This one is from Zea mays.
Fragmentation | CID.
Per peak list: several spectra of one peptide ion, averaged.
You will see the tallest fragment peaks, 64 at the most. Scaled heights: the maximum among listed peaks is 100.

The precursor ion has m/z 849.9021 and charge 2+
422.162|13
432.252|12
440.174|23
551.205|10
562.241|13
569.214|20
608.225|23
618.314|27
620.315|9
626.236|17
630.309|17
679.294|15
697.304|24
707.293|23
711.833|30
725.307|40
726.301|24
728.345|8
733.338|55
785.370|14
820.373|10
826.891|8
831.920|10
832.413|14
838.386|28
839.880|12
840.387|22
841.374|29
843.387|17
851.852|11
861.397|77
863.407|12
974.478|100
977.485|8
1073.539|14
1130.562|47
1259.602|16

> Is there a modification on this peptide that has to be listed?
No, none.

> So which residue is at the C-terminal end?
R (arginine).

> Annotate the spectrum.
{"y4": 432.25, "y6 +GE": 618.31, "y7 +D": 733.34, "y8 +Q": 861.40, "y9 +L": 974.48, "y10 +V": 1073.54, "y11 +G": 1130.56, "y12 +E": 1259.60, "y12^2": 630.31, "y13^2 +Y": 711.83, "y14^2 +F": 785.37, "b3 +EFY": 440.17, "b4 +E": 569.21, "b5 +G": 626.24, "b6 +V": 725.31, "b7 +L": 838.39, "y8-H2O": 843.39, "b3-H2O": 422.16, "b4-H2O": 551.21, "b5-H2O": 608.23, "b6-H2O": 707.29, "b7-H2O": 820.37, "a6": 697.30, "precursor-NH3^2": 841.37, "b6 13C": 726.30}

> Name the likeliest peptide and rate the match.
EFYEGVLQDGEGLSR
Reliability: 0.99

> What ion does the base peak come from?
You are looking at y9 at m/z 974.478, which corresponds to the last 9 residues (LQDGEGLSR), charge 1+.